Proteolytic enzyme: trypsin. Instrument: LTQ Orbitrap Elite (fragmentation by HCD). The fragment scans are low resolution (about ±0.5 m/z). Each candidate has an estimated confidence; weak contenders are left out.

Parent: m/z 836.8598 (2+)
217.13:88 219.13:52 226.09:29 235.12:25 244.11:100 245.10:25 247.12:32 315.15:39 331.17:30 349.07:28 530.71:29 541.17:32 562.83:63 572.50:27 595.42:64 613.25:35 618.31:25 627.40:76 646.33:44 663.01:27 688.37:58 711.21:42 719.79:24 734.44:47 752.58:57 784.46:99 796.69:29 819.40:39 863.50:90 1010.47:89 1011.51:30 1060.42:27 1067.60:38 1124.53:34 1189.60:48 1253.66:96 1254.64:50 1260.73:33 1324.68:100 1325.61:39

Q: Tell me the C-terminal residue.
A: S, that is, serine.

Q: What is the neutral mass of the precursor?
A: 1671.705 Da, from (m/z − 1.00728) × 2.

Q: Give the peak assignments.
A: 235.12 (y2); 349.07 (y3); 1325.61 (y12); 247.12 (b2); 734.44 (b6); 863.50 (b7); 1010.47 (b8); 1067.60 (b9); 1124.53 (b10); 562.83 (b10^2+); 1253.66 (b11); 627.40 (b11^2+); 1324.68 (b12); 663.01 (b12^2+); 719.79 (b13^2+); 784.46 (b14^2+); 331.17 (y3-H2O); 618.31 (b11-H2O^2+); 219.13 (a2); 1011.51 (b8 isotope); 1254.64 (b11 isotope)

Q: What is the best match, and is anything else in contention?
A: FVTRETEM(+15.99)GGEANES (0.99)

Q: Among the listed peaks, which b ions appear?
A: b2, b6, b7, b8, b9, b10, b11, b12, b13 and b14.

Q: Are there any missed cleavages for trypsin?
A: Missed sites: 1, after R4.

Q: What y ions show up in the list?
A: y2, y3 and y12.